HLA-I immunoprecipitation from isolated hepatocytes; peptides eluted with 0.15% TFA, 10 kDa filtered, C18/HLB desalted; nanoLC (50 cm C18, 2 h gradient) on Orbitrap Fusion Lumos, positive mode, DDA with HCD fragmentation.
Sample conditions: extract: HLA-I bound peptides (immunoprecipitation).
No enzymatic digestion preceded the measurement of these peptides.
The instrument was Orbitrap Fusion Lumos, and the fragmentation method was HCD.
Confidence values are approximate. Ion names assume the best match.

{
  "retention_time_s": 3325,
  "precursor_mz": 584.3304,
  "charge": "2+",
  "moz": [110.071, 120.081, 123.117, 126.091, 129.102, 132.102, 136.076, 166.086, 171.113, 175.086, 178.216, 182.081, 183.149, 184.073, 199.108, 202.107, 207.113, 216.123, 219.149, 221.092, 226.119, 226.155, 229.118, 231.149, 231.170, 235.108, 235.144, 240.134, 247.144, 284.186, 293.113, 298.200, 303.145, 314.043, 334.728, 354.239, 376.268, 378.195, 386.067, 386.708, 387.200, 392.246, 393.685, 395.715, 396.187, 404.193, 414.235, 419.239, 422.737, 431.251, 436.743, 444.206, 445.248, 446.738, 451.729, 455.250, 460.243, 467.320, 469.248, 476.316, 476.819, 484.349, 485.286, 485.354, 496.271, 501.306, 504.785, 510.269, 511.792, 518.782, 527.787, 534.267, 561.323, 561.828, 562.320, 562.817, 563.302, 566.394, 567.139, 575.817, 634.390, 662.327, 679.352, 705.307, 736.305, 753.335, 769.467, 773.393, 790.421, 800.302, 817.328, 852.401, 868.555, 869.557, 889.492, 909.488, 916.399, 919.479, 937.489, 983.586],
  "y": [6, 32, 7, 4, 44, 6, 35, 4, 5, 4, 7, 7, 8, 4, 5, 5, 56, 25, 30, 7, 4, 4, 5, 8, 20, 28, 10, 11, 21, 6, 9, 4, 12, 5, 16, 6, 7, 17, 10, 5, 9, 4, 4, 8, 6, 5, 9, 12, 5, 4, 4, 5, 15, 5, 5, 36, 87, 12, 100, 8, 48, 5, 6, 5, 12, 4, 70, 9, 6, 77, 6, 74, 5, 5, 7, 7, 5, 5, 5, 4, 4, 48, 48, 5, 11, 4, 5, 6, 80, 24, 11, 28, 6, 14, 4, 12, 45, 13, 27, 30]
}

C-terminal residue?
That is leucine or isoleucine (L/I).

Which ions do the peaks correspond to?
  469.248 b7^2
  460.243 b7-18^2
  790.421 b6
  518.782 b8^2
  534.267 b4
  662.327 b5
  136.076 Y immonium
  120.081 F immonium
  219.149 internal FV-28
  937.489 b7
  247.144 internal FV
  231.170 y2
  919.479 b7-18
  303.145 b2-17
  419.239 b3
  909.488 a7
  510.269 b8-17^2
  387.200 b6-17^2
  395.715 b6^2
  773.393 b6-17
  132.102 y1
  386.708 b6-18^2
  575.817 p-17^2
  634.390 y5

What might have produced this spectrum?
1. RYVDQKFVL	0.99

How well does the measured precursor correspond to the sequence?
Theory gives m/z 584.3297; the error is then +1.2 ppm.